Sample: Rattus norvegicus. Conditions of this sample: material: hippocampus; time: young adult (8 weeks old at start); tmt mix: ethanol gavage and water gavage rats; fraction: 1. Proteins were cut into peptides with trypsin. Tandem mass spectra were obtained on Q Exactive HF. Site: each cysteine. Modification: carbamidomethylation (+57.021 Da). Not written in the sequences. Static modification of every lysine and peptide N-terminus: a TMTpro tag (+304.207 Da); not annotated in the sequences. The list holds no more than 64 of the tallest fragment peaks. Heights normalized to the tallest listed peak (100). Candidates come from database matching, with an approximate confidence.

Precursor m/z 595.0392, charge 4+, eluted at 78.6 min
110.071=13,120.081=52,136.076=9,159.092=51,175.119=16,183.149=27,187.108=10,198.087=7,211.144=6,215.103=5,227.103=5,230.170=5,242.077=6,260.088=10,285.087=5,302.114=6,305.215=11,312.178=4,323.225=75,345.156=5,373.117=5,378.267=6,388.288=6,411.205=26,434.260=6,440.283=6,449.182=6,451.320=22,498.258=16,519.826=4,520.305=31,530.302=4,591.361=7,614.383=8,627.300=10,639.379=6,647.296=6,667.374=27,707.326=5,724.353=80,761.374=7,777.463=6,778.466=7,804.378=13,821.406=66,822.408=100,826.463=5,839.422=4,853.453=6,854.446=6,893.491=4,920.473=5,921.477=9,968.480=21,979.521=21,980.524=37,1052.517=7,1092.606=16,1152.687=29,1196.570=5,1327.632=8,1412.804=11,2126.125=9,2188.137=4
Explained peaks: y1 at 175.119; y2 at 312.178; y3 at 498.258; y4 at 627.300; y5 at 724.353; y6 at 821.406; y6^2 at 411.205; y7 at 920.473; b2 at 520.305; b3 at 667.374; b4 at 853.453; b5 at 968.480; y5-NH3 at 707.326; y6-NH3 at 804.378; a3 at 639.379; DV-CO internal at 187.108; DV internal at 215.103; PE internal at 227.103; DGS-H2O internal at 242.077; DGS internal at 260.088; WD internal at 302.114; FWD internal at 449.182; PPEWH internal at 647.296; immonium H at 110.071; immonium F at 120.081; immonium W at 159.092; cleaved tag at 305.215
Potential peptides:
1. NTFWDVDGSMVPPEWHR (0.99)
Modifications: only the fixed ones
Formula: C102[13C]7H154N26[15N]2O30S
Error: -0.2 ppm
Backbone bonds with an ion: 11 of 16
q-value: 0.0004
Protein's organism: Rattus norvegicus
Precursor neutral mass: 2376.128 Da
Order taken from the database: N1-T2, V6-M10